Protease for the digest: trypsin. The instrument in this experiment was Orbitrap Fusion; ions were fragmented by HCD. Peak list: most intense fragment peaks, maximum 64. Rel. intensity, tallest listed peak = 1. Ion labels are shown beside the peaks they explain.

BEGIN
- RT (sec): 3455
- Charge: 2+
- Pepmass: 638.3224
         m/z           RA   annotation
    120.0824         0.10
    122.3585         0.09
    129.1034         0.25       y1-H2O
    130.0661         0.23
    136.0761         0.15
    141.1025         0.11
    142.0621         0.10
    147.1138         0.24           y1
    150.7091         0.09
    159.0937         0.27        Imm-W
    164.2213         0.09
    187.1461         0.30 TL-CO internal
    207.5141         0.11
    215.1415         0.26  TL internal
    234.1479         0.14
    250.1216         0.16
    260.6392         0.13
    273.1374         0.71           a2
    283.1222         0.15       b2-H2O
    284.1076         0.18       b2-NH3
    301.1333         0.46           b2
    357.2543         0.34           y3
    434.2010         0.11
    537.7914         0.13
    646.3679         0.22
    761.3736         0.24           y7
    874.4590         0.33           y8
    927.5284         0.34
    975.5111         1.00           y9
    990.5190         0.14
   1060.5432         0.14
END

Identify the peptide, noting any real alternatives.
NWTLDDSSPLK [very high, 99%]

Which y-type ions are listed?
y1, y3, y7, y8 and y9.

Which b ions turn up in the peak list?
b2.

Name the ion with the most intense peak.
That's y9 at m/z 975.5111, in other words the last 9 residues (TLDDSSPLK), charge 1+.

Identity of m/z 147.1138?
m/z 147.1138 is identified as y1, representing the last residue (K), charge 1+.